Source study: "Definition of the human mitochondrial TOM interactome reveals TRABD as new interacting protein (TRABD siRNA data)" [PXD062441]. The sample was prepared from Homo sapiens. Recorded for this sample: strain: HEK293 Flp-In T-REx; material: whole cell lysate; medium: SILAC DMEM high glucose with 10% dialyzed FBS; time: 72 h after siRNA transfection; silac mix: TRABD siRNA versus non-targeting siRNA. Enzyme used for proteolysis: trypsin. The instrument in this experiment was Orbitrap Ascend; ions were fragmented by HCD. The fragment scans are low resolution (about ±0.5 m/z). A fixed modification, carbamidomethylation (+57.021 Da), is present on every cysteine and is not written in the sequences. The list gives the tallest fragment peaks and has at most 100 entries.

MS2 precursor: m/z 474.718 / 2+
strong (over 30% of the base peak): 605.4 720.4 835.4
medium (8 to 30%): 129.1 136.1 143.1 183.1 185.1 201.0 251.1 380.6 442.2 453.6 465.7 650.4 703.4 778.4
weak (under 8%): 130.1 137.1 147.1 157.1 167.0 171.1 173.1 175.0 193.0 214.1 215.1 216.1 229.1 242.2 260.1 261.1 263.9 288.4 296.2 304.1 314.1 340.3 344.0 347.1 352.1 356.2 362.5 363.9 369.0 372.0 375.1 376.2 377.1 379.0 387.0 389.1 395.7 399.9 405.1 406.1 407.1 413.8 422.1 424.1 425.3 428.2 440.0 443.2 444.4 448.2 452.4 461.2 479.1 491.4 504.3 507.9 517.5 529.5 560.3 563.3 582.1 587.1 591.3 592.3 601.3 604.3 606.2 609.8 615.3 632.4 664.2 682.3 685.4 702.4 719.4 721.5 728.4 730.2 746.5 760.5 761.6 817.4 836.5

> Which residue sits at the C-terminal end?
Arginine (R)

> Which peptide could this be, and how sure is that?
LDDYQER(+10) [99%]

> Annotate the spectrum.
136.1  imm(Y)
185.1  y1
201.0  a2
229.1  b2
296.2  y2-H2O
314.1  y2
442.2  y3
443.2  y3 isotope
465.7  precursor-H2O++
605.4  y4
606.2  y4 isotope
703.4  y5-NH3
720.4  y5
721.5  y5 isotope
835.4  y6
836.5  y6 isotope

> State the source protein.
Caprin-1 (CAPRIN1, Q14444), residues 75 to 81.

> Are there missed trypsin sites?
No, none.

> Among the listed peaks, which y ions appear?
y1, y2, y3, y4, y5 and y6.